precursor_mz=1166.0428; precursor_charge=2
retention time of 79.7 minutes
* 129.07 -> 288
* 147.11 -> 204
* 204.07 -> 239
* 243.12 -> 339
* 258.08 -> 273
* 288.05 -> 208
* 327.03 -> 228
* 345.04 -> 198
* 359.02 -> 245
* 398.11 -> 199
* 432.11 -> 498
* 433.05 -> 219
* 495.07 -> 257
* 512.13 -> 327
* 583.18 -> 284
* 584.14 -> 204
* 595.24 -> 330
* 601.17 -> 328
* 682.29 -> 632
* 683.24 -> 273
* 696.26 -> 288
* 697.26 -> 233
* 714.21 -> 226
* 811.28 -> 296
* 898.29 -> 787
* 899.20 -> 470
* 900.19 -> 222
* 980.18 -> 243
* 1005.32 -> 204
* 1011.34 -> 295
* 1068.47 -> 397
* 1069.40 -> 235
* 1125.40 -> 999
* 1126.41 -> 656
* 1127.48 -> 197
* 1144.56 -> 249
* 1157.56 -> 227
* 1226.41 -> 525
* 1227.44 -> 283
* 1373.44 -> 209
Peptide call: GGQTGEALEDFTGGLSESYD[+57.0215]LK - leaning
Measured neutral mass: 2330.071 Da
Labelled peaks:
* 129.07 -> 288 y1-H2O
* 147.11 -> 204 y1
* 204.07 -> 239 ?
* 243.12 -> 339 b3 or y2-NH3
* 258.08 -> 273 ?
* 288.05 -> 208 ?
* 327.03 -> 228 b4-NH3
* 345.04 -> 198 ?
* 359.02 -> 245 ?
* 398.11 -> 199 ?
* 432.11 -> 498 y3
* 433.05 -> 219 ?
* 495.07 -> 257 ?
* 512.13 -> 327 b6-H2O
* 583.18 -> 284 b7-H2O
* 584.14 -> 204 ?
* 595.24 -> 330 y4
* 601.17 -> 328 b7
* 682.29 -> 632 y5
* 683.24 -> 273 y5 isotope
* 696.26 -> 288 b8-H2O
* 697.26 -> 233 ?
* 714.21 -> 226 b8
* 811.28 -> 296 y6
* 898.29 -> 787 y7
* 899.20 -> 470 y7 isotope
* 900.19 -> 222 ?
* 980.18 -> 243 ?
* 1005.32 -> 204 ?
* 1011.34 -> 295 y8
* 1068.47 -> 397 y9
* 1069.40 -> 235 y9 isotope
* 1125.40 -> 999 y10
* 1126.41 -> 656 y10 isotope
* 1127.48 -> 197 ?
* 1144.56 -> 249 ?
* 1157.56 -> 227 ?
* 1226.41 -> 525 y11
* 1227.44 -> 283 y11 isotope
* 1373.44 -> 209 y12

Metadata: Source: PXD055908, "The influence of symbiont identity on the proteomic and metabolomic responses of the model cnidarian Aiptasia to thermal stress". The sample was prepared from Exaiptasia diaphana. Host fraction separated from symbionts by centrifugation, freeze-dried; proteins from metabolite-extraction pellet by filter-aided prep (SDC, reduction, alkylation, trypsin), C18 desalting; nanoLC C18 gradient, Orbitrap Fusion Lumos DDA top-20 HCD, ion-trap MS2. The sample: material: host tissue fraction (symbionts removed). Protein digestion was performed with trypsin. Note that the data were acquired on Orbitrap Fusion Lumos with HCD fragmentation. MS2 resolution: low (0.5 m/z tolerance).